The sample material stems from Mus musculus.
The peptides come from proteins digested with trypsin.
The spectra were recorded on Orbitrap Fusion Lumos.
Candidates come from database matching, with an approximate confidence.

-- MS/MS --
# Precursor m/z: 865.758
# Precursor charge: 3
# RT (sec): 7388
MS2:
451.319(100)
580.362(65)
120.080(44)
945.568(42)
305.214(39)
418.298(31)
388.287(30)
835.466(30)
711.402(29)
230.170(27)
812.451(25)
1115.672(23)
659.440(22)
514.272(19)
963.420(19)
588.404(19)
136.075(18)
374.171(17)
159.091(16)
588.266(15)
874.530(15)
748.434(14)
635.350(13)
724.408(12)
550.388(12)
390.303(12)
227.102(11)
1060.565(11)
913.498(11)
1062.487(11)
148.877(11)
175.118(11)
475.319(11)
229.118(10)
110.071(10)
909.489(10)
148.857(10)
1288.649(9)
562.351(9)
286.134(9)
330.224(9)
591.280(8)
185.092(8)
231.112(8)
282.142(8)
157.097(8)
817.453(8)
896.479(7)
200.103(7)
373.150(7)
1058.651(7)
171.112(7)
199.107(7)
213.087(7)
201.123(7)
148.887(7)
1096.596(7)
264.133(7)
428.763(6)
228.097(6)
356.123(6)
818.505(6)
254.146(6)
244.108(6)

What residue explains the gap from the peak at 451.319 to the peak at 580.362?
The peaks are 129.043 apart, matching glutamate (E) with residue mass 129.043.

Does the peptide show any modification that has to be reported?
Yes, the peptide carries a TMTpro tag on K21.

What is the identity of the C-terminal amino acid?
K, lysine.

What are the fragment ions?
451.319 → y1
580.362 → y2
711.402 → y3
812.451 → y4
913.498 → y5
1060.565 → y6
244.108 → b2
373.150 → b3
963.420 → b9
1062.487 → b10
562.351 → y2-H2O
896.479 → y5-NH3
200.103 → internal-AGA
120.080 → immonium F
136.075 → immonium Y
159.091 → immonium W
305.214 → intact tag

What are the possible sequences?
* WGEAGAEYVVESTGVFTTMEK(+304.21)	confident, 99%